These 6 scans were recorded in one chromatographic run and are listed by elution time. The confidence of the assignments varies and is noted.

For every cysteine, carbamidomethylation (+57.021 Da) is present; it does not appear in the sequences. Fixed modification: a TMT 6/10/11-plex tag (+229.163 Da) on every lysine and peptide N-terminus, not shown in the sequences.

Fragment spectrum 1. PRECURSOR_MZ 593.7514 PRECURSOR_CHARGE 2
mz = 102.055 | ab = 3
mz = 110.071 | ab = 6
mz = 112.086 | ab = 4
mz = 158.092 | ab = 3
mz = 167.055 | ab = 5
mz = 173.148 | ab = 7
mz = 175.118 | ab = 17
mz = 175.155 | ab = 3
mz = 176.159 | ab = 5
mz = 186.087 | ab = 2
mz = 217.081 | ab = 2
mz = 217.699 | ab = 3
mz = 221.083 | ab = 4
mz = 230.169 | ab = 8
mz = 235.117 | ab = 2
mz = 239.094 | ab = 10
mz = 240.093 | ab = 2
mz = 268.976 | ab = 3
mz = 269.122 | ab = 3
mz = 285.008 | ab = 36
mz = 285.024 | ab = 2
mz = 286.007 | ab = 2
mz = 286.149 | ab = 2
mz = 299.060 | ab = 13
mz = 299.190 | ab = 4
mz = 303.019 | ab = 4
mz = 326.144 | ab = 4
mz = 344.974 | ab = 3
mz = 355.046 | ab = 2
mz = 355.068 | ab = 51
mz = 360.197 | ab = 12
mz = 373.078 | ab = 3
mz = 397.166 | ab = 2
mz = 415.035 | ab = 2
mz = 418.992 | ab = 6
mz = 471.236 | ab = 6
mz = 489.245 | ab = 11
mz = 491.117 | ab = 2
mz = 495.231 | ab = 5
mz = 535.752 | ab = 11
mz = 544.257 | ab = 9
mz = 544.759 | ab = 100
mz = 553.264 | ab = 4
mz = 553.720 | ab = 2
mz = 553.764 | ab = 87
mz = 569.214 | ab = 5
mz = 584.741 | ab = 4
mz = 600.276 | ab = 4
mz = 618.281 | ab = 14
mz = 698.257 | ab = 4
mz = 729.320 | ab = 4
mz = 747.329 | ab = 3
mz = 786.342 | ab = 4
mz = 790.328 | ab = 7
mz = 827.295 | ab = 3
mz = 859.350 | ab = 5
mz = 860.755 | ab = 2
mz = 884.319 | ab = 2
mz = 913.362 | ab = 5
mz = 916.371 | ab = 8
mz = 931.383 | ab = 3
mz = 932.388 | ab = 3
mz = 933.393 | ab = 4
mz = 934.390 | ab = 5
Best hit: S(ph)GDEEGQR
Certainty: 99%
Runners-up: none close
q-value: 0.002 | Precursor neutral mass: 1185.488 Da
Explained peaks:
mz = 102.055 | ab = 3 | id = immonium E
mz = 110.071 | ab = 6 | id = n/a
mz = 112.086 | ab = 4 | id = immonium R-NH3
mz = 158.092 | ab = 3 | id = y1-NH3
mz = 167.055 | ab = 5 | id = n/a
mz = 173.148 | ab = 7 | id = n/a
mz = 175.118 | ab = 17 | id = y1
mz = 175.155 | ab = 3 | id = n/a
mz = 176.159 | ab = 5 | id = n/a
mz = 186.087 | ab = 2 | id = n/a
mz = 217.081 | ab = 2 | id = n/a
mz = 217.699 | ab = 3 | id = n/a
mz = 221.083 | ab = 4 | id = n/a
mz = 230.169 | ab = 8 | id = whole tag
mz = 235.117 | ab = 2 | id = n/a
mz = 239.094 | ab = 10 | id = n/a
mz = 240.093 | ab = 2 | id = n/a
mz = 268.976 | ab = 3 | id = n/a
mz = 269.122 | ab = 3 | id = n/a
mz = 285.008 | ab = 36 | id = n/a
mz = 285.024 | ab = 2 | id = n/a
mz = 286.007 | ab = 2 | id = n/a
mz = 286.149 | ab = 2 | id = y2-NH3
mz = 299.060 | ab = 13 | id = n/a
mz = 299.190 | ab = 4 | id = n/a
mz = 303.019 | ab = 4 | id = n/a
mz = 326.144 | ab = 4 | id = n/a
mz = 344.974 | ab = 3 | id = n/a
mz = 355.046 | ab = 2 | id = n/a
mz = 355.068 | ab = 51 | id = n/a
mz = 360.197 | ab = 12 | id = y3
mz = 373.078 | ab = 3 | id = n/a
mz = 397.166 | ab = 2 | id = b1
mz = 415.035 | ab = 2 | id = n/a
mz = 418.992 | ab = 6 | id = n/a
mz = 471.236 | ab = 6 | id = b3-H3PO4
mz = 489.245 | ab = 11 | id = n/a
mz = 491.117 | ab = 2 | id = n/a
mz = 495.231 | ab = 5 | id = n/a
mz = 535.752 | ab = 11 | id = n/a
mz = 544.257 | ab = 9 | id = n/a
mz = 544.759 | ab = 100 | id = parent-H3PO4 2+
mz = 553.264 | ab = 4 | id = n/a
mz = 553.720 | ab = 2 | id = n/a
mz = 553.764 | ab = 87 | id = n/a
mz = 569.214 | ab = 5 | id = b3
mz = 584.741 | ab = 4 | id = parent-H2O 2+
mz = 600.276 | ab = 4 | id = b4-H3PO4
mz = 618.281 | ab = 14 | id = y5
mz = 698.257 | ab = 4 | id = b4
mz = 729.320 | ab = 4 | id = b5-H3PO4
mz = 747.329 | ab = 3 | id = n/a
mz = 786.342 | ab = 4 | id = b6-H3PO4
mz = 790.328 | ab = 7 | id = y7
mz = 827.295 | ab = 3 | id = b5
mz = 859.350 | ab = 5 | id = n/a
mz = 860.755 | ab = 2 | id = n/a
mz = 884.319 | ab = 2 | id = b6
mz = 913.362 | ab = 5 | id = n/a
mz = 916.371 | ab = 8 | id = n/a
mz = 931.383 | ab = 3 | id = n/a
mz = 932.388 | ab = 3 | id = n/a
mz = 933.393 | ab = 4 | id = n/a
mz = 934.390 | ab = 5 | id = n/a

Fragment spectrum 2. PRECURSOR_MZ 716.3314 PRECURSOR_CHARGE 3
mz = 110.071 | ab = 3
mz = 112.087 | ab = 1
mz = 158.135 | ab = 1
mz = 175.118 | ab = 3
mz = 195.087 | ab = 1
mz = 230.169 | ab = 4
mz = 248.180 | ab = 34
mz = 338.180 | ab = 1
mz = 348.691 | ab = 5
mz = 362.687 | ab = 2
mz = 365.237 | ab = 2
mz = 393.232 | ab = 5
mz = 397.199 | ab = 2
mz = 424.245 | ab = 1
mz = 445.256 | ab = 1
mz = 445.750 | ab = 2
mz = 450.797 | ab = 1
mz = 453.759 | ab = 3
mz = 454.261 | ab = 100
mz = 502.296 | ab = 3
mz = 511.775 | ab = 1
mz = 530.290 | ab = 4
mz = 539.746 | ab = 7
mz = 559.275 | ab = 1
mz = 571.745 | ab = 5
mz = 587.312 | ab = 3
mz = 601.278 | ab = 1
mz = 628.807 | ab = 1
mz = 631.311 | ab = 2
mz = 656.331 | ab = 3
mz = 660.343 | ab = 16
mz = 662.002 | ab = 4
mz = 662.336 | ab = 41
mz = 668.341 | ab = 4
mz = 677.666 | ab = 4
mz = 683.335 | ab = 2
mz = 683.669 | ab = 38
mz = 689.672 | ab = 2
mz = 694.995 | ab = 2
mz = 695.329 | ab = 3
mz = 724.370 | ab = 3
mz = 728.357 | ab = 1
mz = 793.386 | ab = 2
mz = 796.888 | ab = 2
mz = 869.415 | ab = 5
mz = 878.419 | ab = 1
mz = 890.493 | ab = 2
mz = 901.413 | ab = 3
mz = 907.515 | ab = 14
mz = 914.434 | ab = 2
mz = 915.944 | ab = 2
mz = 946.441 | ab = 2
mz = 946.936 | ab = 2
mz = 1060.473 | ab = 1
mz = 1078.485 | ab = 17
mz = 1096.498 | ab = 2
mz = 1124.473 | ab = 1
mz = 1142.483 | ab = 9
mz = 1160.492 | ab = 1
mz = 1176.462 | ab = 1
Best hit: not identified
Precursor neutral mass: 2145.972 Da

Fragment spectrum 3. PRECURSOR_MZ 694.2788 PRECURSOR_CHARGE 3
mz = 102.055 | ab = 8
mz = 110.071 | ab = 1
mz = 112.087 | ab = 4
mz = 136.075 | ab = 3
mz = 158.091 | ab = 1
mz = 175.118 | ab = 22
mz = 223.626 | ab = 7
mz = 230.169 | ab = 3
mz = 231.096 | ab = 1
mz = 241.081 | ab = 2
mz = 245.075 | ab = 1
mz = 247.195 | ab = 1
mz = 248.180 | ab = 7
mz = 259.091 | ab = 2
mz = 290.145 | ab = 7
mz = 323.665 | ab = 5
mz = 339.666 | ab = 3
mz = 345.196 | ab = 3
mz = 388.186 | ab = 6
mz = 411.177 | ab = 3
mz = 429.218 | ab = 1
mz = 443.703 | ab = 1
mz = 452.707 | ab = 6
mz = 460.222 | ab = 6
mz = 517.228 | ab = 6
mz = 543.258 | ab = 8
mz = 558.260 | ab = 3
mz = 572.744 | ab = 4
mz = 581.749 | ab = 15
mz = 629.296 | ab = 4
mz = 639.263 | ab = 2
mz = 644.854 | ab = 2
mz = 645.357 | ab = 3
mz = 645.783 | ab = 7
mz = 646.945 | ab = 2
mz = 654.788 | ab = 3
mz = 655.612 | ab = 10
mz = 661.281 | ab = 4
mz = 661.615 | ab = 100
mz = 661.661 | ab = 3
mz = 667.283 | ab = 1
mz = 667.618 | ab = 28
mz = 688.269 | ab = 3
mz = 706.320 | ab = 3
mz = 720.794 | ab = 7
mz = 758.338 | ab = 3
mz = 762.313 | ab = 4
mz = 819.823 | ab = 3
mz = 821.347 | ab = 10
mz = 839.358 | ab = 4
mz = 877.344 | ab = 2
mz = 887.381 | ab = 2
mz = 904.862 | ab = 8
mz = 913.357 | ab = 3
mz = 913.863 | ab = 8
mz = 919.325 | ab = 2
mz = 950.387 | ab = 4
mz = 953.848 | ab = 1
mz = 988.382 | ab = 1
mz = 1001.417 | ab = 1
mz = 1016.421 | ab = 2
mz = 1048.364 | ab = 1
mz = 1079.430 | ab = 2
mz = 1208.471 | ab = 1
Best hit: DDT(ph)YDEEEEAERDR
Certainty: 99%
Runners-up: none close
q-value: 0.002 | Precursor neutral mass: 2079.815 Da
Explained peaks:
mz = 102.055 | ab = 8 | id = immonium E
mz = 110.071 | ab = 1 | id = n/a
mz = 112.087 | ab = 4 | id = immonium R-NH3
mz = 136.075 | ab = 3 | id = immonium Y
mz = 158.091 | ab = 1 | id = y1-NH3
mz = 175.118 | ab = 22 | id = y1
mz = 223.626 | ab = 7 | id = y3 2+
mz = 230.169 | ab = 3 | id = whole tag
mz = 231.096 | ab = 1 | id = int(EE-CO)
mz = 241.081 | ab = 2 | id = int(EE-H2O)
mz = 245.075 | ab = 1 | id = int(DE)
mz = 247.195 | ab = 1 | id = n/a
mz = 248.180 | ab = 7 | id = n/a
mz = 259.091 | ab = 2 | id = int(EE)
mz = 290.145 | ab = 7 | id = y2
mz = 323.665 | ab = 5 | id = y5 2+
mz = 339.666 | ab = 3 | id = n/a
mz = 345.196 | ab = 3 | id = b1
mz = 388.186 | ab = 6 | id = y6 2+
mz = 411.177 | ab = 3 | id = n/a
mz = 429.218 | ab = 1 | id = y3-NH3
mz = 443.703 | ab = 1 | id = y7-H2O 2+
mz = 452.707 | ab = 6 | id = y7 2+
mz = 460.222 | ab = 6 | id = b2
mz = 517.228 | ab = 6 | id = y8 2+
mz = 543.258 | ab = 8 | id = b3-H3PO4
mz = 558.260 | ab = 3 | id = y4-NH3
mz = 572.744 | ab = 4 | id = y9-H2O 2+
mz = 581.749 | ab = 15 | id = y9 2+
mz = 629.296 | ab = 4 | id = y5-NH3
mz = 639.263 | ab = 2 | id = y10 2+
mz = 644.854 | ab = 2 | id = n/a
mz = 645.357 | ab = 3 | id = n/a
mz = 645.783 | ab = 7 | id = n/a
mz = 646.945 | ab = 2 | id = n/a
mz = 654.788 | ab = 3 | id = n/a
mz = 655.612 | ab = 10 | id = n/a
mz = 661.281 | ab = 4 | id = n/a
mz = 661.615 | ab = 100 | id = parent-H3PO4 3+
mz = 661.661 | ab = 3 | id = n/a
mz = 667.283 | ab = 1 | id = n/a
mz = 667.618 | ab = 28 | id = n/a
mz = 688.269 | ab = 3 | id = parent-H2O 3+
mz = 706.320 | ab = 3 | id = b4-H3PO4
mz = 720.794 | ab = 7 | id = y11 2+
mz = 758.338 | ab = 3 | id = y6-NH3
mz = 762.313 | ab = 4 | id = y12-H3PO4 2+
mz = 819.823 | ab = 3 | id = y13-H3PO4 2+
mz = 821.347 | ab = 10 | id = b5-H3PO4
mz = 839.358 | ab = 4 | id = n/a
mz = 877.344 | ab = 2 | id = n/a
mz = 887.381 | ab = 2 | id = y7-NH3
mz = 904.862 | ab = 8 | id = b13-H3PO4 2+
mz = 913.357 | ab = 3 | id = n/a
mz = 913.863 | ab = 8 | id = n/a
mz = 919.325 | ab = 2 | id = b5
mz = 950.387 | ab = 4 | id = b6-H3PO4
mz = 953.848 | ab = 1 | id = b13 2+
mz = 988.382 | ab = 1 | id = n/a
mz = 1001.417 | ab = 1 | id = n/a
mz = 1016.421 | ab = 2 | id = y8-NH3
mz = 1048.364 | ab = 1 | id = b6
mz = 1079.430 | ab = 2 | id = b7-H3PO4
mz = 1208.471 | ab = 1 | id = b8-H3PO4

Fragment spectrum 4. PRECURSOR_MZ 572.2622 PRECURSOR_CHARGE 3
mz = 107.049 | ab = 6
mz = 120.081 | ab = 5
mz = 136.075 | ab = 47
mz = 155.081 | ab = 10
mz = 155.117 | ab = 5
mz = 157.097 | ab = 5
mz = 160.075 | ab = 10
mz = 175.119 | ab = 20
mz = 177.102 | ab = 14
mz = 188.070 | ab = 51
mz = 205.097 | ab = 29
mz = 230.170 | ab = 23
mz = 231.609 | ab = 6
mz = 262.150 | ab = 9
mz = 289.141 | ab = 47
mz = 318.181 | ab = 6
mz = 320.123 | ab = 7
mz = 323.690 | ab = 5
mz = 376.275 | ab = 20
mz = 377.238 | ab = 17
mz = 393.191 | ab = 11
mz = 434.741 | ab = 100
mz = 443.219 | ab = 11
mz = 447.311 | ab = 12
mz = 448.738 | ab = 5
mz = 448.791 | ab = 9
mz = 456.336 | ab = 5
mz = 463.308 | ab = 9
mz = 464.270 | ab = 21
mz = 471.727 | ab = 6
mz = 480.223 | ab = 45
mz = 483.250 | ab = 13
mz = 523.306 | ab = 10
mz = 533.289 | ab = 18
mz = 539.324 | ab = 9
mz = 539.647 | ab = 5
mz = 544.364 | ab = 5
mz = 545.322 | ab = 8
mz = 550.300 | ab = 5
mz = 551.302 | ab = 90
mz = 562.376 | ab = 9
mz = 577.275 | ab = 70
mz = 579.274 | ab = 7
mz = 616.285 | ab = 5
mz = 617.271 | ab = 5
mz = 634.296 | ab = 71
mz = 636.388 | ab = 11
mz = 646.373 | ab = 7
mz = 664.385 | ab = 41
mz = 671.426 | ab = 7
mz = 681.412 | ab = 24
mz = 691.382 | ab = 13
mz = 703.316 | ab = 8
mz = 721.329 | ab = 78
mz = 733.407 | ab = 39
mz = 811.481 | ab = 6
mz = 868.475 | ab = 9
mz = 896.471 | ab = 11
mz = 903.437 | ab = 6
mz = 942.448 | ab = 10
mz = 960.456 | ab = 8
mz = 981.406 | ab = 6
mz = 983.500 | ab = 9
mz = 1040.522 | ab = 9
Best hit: FSSLS(ph)YSGPSMSR
Certainty: 98%
Runners-up: none close
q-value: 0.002 | Precursor neutral mass: 1713.765 Da
Explained peaks:
mz = 107.049 | ab = 6 | id = n/a
mz = 120.081 | ab = 5 | id = immonium F
mz = 136.075 | ab = 47 | id = immonium Y
mz = 155.081 | ab = 10 | id = int(GP)
mz = 155.117 | ab = 5 | id = n/a
mz = 157.097 | ab = 5 | id = n/a
mz = 160.075 | ab = 10 | id = n/a
mz = 175.119 | ab = 20 | id = y1
mz = 177.102 | ab = 14 | id = n/a
mz = 188.070 | ab = 51 | id = n/a
mz = 205.097 | ab = 29 | id = n/a
mz = 230.170 | ab = 23 | id = whole tag
mz = 231.609 | ab = 6 | id = y4-H2O 2+
mz = 262.150 | ab = 9 | id = y2
mz = 289.141 | ab = 47 | id = y5 2+
mz = 318.181 | ab = 6 | id = n/a
mz = 320.123 | ab = 7 | id = n/a
mz = 323.690 | ab = 5 | id = n/a
mz = 376.275 | ab = 20 | id = n/a
mz = 377.238 | ab = 17 | id = b1
mz = 393.191 | ab = 11 | id = y3
mz = 434.741 | ab = 100 | id = n/a
mz = 443.219 | ab = 11 | id = n/a
mz = 447.311 | ab = 12 | id = n/a
mz = 448.738 | ab = 5 | id = n/a
mz = 448.791 | ab = 9 | id = n/a
mz = 456.336 | ab = 5 | id = n/a
mz = 463.308 | ab = 9 | id = n/a
mz = 464.270 | ab = 21 | id = b2
mz = 471.727 | ab = 6 | id = n/a
mz = 480.223 | ab = 45 | id = y4
mz = 483.250 | ab = 13 | id = n/a
mz = 523.306 | ab = 10 | id = a3
mz = 533.289 | ab = 18 | id = b3-H2O
mz = 539.324 | ab = 9 | id = n/a
mz = 539.647 | ab = 5 | id = n/a
mz = 544.364 | ab = 5 | id = n/a
mz = 545.322 | ab = 8 | id = n/a
mz = 550.300 | ab = 5 | id = n/a
mz = 551.302 | ab = 90 | id = b3
mz = 562.376 | ab = 9 | id = n/a
mz = 577.275 | ab = 70 | id = y5
mz = 579.274 | ab = 7 | id = n/a
mz = 616.285 | ab = 5 | id = y6-H2O
mz = 617.271 | ab = 5 | id = y6-NH3
mz = 634.296 | ab = 71 | id = y6
mz = 636.388 | ab = 11 | id = a4
mz = 646.373 | ab = 7 | id = b4-H2O
mz = 664.385 | ab = 41 | id = b4
mz = 671.426 | ab = 7 | id = n/a
mz = 681.412 | ab = 24 | id = n/a
mz = 691.382 | ab = 13 | id = n/a
mz = 703.316 | ab = 8 | id = y7-H2O
mz = 721.329 | ab = 78 | id = y7
mz = 733.407 | ab = 39 | id = b5-H3PO4
mz = 811.481 | ab = 6 | id = n/a
mz = 868.475 | ab = 9 | id = n/a
mz = 896.471 | ab = 11 | id = b6-H3PO4
mz = 903.437 | ab = 6 | id = n/a
mz = 942.448 | ab = 10 | id = n/a
mz = 960.456 | ab = 8 | id = n/a
mz = 981.406 | ab = 6 | id = n/a
mz = 983.500 | ab = 9 | id = b7-H3PO4
mz = 1040.522 | ab = 9 | id = b8-H3PO4

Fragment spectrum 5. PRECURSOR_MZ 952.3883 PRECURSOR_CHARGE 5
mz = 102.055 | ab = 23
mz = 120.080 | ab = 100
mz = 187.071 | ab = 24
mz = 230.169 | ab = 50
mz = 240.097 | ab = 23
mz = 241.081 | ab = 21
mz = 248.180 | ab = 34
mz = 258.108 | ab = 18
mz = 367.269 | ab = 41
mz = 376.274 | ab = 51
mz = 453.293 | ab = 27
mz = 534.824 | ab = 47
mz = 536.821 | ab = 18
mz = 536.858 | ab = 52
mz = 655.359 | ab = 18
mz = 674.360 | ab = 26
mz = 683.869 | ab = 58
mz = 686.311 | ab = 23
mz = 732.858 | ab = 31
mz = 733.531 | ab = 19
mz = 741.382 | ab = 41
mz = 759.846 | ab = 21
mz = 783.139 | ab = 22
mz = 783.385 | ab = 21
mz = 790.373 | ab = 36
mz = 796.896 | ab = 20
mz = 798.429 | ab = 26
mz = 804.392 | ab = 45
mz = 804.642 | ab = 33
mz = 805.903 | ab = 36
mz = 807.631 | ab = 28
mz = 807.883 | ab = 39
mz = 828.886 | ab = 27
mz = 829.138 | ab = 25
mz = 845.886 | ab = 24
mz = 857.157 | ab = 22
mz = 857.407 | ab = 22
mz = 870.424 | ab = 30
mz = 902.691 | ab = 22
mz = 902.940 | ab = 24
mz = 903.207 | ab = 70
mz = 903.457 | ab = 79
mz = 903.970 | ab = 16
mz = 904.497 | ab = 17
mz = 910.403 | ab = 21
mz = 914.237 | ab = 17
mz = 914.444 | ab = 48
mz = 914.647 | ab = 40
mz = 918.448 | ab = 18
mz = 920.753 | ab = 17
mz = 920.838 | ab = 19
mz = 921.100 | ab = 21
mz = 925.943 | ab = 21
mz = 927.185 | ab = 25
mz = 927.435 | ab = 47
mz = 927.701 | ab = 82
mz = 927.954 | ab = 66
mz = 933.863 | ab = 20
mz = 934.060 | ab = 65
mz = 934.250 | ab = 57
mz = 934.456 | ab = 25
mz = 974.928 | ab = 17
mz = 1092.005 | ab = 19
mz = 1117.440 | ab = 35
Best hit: SKNDS(ph)ADDFGS(ph)DEDNDFGEEQEEDGGS(ph)DYGDKK
Certainty: 70%
Runners-up: S(ph)KNDSADDFGS(ph)DEDNDFGEEQEEDGGS(ph)DYGDKK - 10%
Localization is not certain.
Precursor neutral mass: 4756.905 Da
Explained peaks (best match):
mz = 102.055 | ab = 23 | id = immonium E
mz = 120.080 | ab = 100 | id = immonium F
mz = 187.071 | ab = 24 | id = n/a
mz = 230.169 | ab = 50 | id = whole tag
mz = 240.097 | ab = 23 | id = n/a
mz = 241.081 | ab = 21 | id = n/a
mz = 248.180 | ab = 34 | id = n/a
mz = 258.108 | ab = 18 | id = n/a
mz = 367.269 | ab = 41 | id = y2 2+
mz = 376.274 | ab = 51 | id = y1
mz = 453.293 | ab = 27 | id = y4 2+
mz = 534.824 | ab = 47 | id = y5 2+
mz = 536.821 | ab = 18 | id = n/a
mz = 536.858 | ab = 52 | id = n/a
mz = 655.359 | ab = 18 | id = y8-H3PO4 2+
mz = 674.360 | ab = 26 | id = n/a
mz = 683.869 | ab = 58 | id = y9-H3PO4 2+
mz = 686.311 | ab = 23 | id = b8 2+
mz = 732.858 | ab = 31 | id = y9 2+
mz = 733.531 | ab = 19 | id = y2
mz = 741.382 | ab = 41 | id = y10-H3PO4 2+
mz = 759.846 | ab = 21 | id = b9 2+
mz = 783.139 | ab = 22 | id = n/a
mz = 783.385 | ab = 21 | id = n/a
mz = 790.373 | ab = 36 | id = y10 2+
mz = 796.896 | ab = 20 | id = n/a
mz = 798.429 | ab = 26 | id = n/a
mz = 804.392 | ab = 45 | id = n/a
mz = 804.642 | ab = 33 | id = n/a
mz = 805.903 | ab = 36 | id = y11-H3PO4 2+
mz = 807.631 | ab = 28 | id = n/a
mz = 807.883 | ab = 39 | id = n/a
mz = 828.886 | ab = 27 | id = n/a
mz = 829.138 | ab = 25 | id = n/a
mz = 845.886 | ab = 24 | id = y11-H2O 2+
mz = 857.157 | ab = 22 | id = n/a
mz = 857.407 | ab = 22 | id = n/a
mz = 870.424 | ab = 30 | id = y12-H3PO4 2+
mz = 902.691 | ab = 22 | id = n/a
mz = 902.940 | ab = 24 | id = n/a
mz = 903.207 | ab = 70 | id = n/a
mz = 903.457 | ab = 79 | id = n/a
mz = 903.970 | ab = 16 | id = n/a
mz = 904.497 | ab = 17 | id = n/a
mz = 910.403 | ab = 21 | id = y12-H2O 2+
mz = 914.237 | ab = 17 | id = n/a
mz = 914.444 | ab = 48 | id = n/a
mz = 914.647 | ab = 40 | id = n/a
mz = 918.448 | ab = 18 | id = n/a
mz = 920.753 | ab = 17 | id = n/a
mz = 920.838 | ab = 19 | id = n/a
mz = 921.100 | ab = 21 | id = n/a
mz = 925.943 | ab = 21 | id = n/a
mz = 927.185 | ab = 25 | id = n/a
mz = 927.435 | ab = 47 | id = n/a
mz = 927.701 | ab = 82 | id = n/a
mz = 927.954 | ab = 66 | id = n/a
mz = 933.863 | ab = 20 | id = n/a
mz = 934.060 | ab = 65 | id = n/a
mz = 934.250 | ab = 57 | id = n/a
mz = 934.456 | ab = 25 | id = y13-H3PO4 2+
mz = 974.928 | ab = 17 | id = y13-NH3 2+
mz = 1092.005 | ab = 19 | id = y16-H3PO4 2+
mz = 1117.440 | ab = 35 | id = n/a

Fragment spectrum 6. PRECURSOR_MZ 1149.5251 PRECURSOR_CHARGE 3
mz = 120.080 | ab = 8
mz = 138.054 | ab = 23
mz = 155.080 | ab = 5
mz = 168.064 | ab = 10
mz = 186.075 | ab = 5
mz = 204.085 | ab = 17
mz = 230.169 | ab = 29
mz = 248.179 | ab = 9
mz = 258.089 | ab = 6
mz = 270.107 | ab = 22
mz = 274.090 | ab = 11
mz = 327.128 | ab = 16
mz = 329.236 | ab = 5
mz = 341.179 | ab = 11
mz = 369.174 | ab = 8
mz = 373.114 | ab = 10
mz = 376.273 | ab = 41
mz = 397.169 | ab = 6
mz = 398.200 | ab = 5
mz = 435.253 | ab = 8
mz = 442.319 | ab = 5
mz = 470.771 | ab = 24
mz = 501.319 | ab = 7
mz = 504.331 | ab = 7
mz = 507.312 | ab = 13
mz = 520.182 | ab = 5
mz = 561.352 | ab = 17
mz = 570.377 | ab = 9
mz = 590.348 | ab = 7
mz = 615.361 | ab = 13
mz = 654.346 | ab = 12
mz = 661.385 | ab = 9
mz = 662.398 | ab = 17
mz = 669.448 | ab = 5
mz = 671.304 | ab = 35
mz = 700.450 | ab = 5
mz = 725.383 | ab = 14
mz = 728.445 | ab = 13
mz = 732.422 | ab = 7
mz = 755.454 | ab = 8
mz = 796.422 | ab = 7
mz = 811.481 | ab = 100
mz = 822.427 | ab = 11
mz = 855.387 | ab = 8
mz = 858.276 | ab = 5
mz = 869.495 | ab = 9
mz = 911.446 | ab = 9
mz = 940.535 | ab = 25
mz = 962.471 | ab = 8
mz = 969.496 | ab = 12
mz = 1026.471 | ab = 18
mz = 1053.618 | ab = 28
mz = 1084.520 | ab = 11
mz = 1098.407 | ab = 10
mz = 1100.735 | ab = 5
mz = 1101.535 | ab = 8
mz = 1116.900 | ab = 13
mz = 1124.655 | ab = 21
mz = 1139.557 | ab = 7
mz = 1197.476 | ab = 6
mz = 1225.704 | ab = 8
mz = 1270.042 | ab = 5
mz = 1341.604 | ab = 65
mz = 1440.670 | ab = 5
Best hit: TGLNLT(ph)PPSNGSCAGPGDVPCDFCTGQK via the M+1 peak
Certainty: 85%
Runners-up: none close
Precursor neutral mass: 3445.553 Da (M+1 peak)
Explained peaks:
mz = 120.080 | ab = 8 | id = immonium F
mz = 138.054 | ab = 23 | id = n/a
mz = 155.080 | ab = 5 | id = int(GP)
mz = 168.064 | ab = 10 | id = n/a
mz = 186.075 | ab = 5 | id = n/a
mz = 204.085 | ab = 17 | id = n/a
mz = 230.169 | ab = 29 | id = whole tag
mz = 248.179 | ab = 9 | id = n/a
mz = 258.089 | ab = 6 | id = int(PC)
mz = 270.107 | ab = 22 | id = int(PGD)
mz = 274.090 | ab = 11 | id = n/a
mz = 327.128 | ab = 16 | id = int(GPGD)
mz = 329.236 | ab = 5 | id = n/a
mz = 341.179 | ab = 11 | id = n/a
mz = 369.174 | ab = 8 | id = int(PGDV)
mz = 373.114 | ab = 10 | id = int(PCD)
mz = 376.273 | ab = 41 | id = y1
mz = 397.169 | ab = 6 | id = n/a
mz = 398.200 | ab = 5 | id = n/a
mz = 435.253 | ab = 8 | id = n/a
mz = 442.319 | ab = 5 | id = n/a
mz = 470.771 | ab = 24 | id = n/a
mz = 501.319 | ab = 7 | id = b3
mz = 504.331 | ab = 7 | id = y2
mz = 507.312 | ab = 13 | id = n/a
mz = 520.182 | ab = 5 | id = int(PCDF)
mz = 561.352 | ab = 17 | id = y3
mz = 570.377 | ab = 9 | id = n/a
mz = 590.348 | ab = 7 | id = n/a
mz = 615.361 | ab = 13 | id = b4
mz = 654.346 | ab = 12 | id = n/a
mz = 661.385 | ab = 9 | id = n/a
mz = 662.398 | ab = 17 | id = y4
mz = 669.448 | ab = 5 | id = n/a
mz = 671.304 | ab = 35 | id = y9 2+
mz = 700.450 | ab = 5 | id = a5
mz = 725.383 | ab = 14 | id = n/a
mz = 728.445 | ab = 13 | id = b5
mz = 732.422 | ab = 7 | id = n/a
mz = 755.454 | ab = 8 | id = n/a
mz = 796.422 | ab = 7 | id = n/a
mz = 811.481 | ab = 100 | id = b6-H3PO4
mz = 822.427 | ab = 11 | id = y5
mz = 855.387 | ab = 8 | id = y13 2+
mz = 858.276 | ab = 5 | id = n/a
mz = 869.495 | ab = 9 | id = n/a
mz = 911.446 | ab = 9 | id = n/a
mz = 940.535 | ab = 25 | id = n/a
mz = 962.471 | ab = 8 | id = n/a
mz = 969.496 | ab = 12 | id = y6
mz = 1026.471 | ab = 18 | id = n/a
mz = 1053.618 | ab = 28 | id = n/a
mz = 1084.520 | ab = 11 | id = y7
mz = 1098.407 | ab = 10 | id = n/a
mz = 1100.735 | ab = 5 | id = n/a
mz = 1101.535 | ab = 8 | id = n/a
mz = 1116.900 | ab = 13 | id = n/a
mz = 1124.655 | ab = 21 | id = n/a
mz = 1139.557 | ab = 7 | id = n/a
mz = 1197.476 | ab = 6 | id = n/a
mz = 1225.704 | ab = 8 | id = n/a
mz = 1270.042 | ab = 5 | id = n/a
mz = 1341.604 | ab = 65 | id = y9
mz = 1440.670 | ab = 5 | id = y10

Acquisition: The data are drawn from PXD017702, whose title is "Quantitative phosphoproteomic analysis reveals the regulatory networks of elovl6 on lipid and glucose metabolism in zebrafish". This sample is of Danio rerio origin. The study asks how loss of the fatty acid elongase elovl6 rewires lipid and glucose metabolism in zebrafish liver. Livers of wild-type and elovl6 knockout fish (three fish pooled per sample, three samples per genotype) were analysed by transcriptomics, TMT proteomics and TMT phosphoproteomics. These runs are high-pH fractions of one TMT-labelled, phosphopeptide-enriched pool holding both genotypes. Recorded for this sample: material: liver; extract: IMAC phosphopeptide enrichment; tmt mix: wild type and elovl6 knockout livers. Protein digestion was performed with trypsin. Instrument = Q Exactive Plus; fragmentation = HCD.